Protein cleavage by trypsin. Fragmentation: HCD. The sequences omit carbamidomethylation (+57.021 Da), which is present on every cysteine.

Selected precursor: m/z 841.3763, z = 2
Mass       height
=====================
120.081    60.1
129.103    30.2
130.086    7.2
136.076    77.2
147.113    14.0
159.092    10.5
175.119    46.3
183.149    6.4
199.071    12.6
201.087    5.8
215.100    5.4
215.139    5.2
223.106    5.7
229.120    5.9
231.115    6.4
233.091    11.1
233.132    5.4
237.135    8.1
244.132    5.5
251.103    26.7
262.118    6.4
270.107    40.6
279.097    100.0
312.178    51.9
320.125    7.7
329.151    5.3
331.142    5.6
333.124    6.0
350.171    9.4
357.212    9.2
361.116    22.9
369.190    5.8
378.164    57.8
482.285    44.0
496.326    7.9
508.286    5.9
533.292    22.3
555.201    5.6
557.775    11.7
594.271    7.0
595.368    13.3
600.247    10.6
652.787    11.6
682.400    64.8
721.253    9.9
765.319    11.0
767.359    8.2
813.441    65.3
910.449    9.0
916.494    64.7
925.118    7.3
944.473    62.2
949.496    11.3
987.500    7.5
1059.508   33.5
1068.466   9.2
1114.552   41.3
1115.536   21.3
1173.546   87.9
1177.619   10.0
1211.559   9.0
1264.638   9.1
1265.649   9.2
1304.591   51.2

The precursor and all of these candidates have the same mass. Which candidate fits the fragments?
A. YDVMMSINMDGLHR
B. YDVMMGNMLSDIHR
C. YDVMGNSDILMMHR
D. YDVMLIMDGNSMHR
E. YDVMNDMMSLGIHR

Option E. The b and y ion matches total 8 for A, 7 for B, 7 for C, 7 for D and 12 for E.

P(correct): 99%
Identified fragments: y1 at 175.12, y2 at 312.18, y4 at 482.29, y5 at 595.37, y6 at 682.40, y7 at 813.44, y8 at 944.47, y9 at 1059.51, y10 at 1173.55, y11 at 1304.59, b2 at 279.10, b3 at 378.16, b6-NH3 at 721.25, a2 at 251.10, a3 at 350.17, VM internal at 231.12, MND internal at 361.12, Y immonium at 136.08